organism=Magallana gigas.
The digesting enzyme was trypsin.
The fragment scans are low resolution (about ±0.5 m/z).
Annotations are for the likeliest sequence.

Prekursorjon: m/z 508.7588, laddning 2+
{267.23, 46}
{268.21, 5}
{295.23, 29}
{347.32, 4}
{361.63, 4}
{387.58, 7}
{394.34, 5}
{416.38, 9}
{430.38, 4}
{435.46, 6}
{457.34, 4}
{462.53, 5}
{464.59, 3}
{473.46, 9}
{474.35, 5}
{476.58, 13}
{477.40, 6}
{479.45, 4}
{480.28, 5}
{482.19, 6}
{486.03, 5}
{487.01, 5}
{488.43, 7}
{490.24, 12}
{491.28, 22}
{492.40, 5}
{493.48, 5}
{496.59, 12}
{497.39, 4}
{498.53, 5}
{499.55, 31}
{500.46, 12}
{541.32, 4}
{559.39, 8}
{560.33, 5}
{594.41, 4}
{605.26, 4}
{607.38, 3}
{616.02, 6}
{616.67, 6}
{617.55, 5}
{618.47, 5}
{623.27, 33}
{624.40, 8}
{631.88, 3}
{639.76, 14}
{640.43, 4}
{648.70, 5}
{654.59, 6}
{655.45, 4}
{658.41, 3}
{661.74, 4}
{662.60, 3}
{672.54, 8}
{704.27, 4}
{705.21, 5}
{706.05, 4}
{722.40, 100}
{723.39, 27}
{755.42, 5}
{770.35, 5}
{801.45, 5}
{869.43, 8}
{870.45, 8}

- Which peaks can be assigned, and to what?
  347.32 → y3
623.27 → y5
722.40 → y6
869.43 → y7
295.23 → b2
394.34 → b3
541.32 → b4
870.45 → b7
267.23 → a2
499.55 → parent-18(2+)
624.40 → y5 iso1
723.39 → y6 iso1

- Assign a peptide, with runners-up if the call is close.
  #1 FFVM[Oxidation]ESLK [99%]

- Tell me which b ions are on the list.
  b2, b3, b4 and b7.

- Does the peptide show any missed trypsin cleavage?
  None.

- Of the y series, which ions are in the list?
  y3, y5, y6 and y7.

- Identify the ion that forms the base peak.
  The ion at m/z 722.40 is y6, corresponding to the last 6 residues (VMESLK), charge 1+.